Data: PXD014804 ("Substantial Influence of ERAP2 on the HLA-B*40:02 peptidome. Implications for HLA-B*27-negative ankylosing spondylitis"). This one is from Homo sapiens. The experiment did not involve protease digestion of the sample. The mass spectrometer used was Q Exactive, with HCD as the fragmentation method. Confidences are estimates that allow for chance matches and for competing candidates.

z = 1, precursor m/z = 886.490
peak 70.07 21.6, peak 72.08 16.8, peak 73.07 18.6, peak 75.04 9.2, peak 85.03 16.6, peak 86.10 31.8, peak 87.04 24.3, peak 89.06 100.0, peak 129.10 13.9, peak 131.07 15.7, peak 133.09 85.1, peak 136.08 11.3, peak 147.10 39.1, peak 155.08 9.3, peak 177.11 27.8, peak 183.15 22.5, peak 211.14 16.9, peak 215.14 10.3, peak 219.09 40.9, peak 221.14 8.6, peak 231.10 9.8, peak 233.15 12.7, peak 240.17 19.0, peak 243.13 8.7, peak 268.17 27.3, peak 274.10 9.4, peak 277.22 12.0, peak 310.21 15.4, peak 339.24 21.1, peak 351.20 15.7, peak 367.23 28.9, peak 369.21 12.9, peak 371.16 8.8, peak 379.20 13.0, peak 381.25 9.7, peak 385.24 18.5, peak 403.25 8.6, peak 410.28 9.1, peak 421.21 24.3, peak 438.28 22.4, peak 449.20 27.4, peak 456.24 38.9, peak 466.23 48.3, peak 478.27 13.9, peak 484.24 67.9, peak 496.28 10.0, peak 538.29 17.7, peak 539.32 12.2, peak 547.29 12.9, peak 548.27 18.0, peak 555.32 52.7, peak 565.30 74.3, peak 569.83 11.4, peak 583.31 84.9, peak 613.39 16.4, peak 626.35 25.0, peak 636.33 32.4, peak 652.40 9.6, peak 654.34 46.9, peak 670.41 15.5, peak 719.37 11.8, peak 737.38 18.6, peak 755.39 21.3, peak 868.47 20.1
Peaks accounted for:
y2: 233.15
y4: 403.25
y6: 613.39
y7: 670.41
b3: 274.10
b4: 371.16
b5: 484.24
b6: 583.31
b7: 654.34
b8: 755.39
y2-H2O: 215.14
y4-H2O: 385.24
y7-H2O: 652.40
b5-H2O: 466.23
b6-H2O: 565.30
b7-H2O: 636.33
b8-H2O: 737.38
a5: 456.24
a6: 555.32
a7: 626.35
p-H2O: 868.47
GPI internal: 268.17
PIV internal: 310.21
GPIV internal: 367.23
PIVA internal: 381.25
imm(P): 70.07
imm(V): 72.08
imm(L/I): 86.10
Putative peptide: SEGPIVATL
Chance of being right: 99%
Alternatives: none in contention
Elemental formula: C39H67N9O14
Intensity explained: 51%
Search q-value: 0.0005
Measured neutral mass: 885.483 Da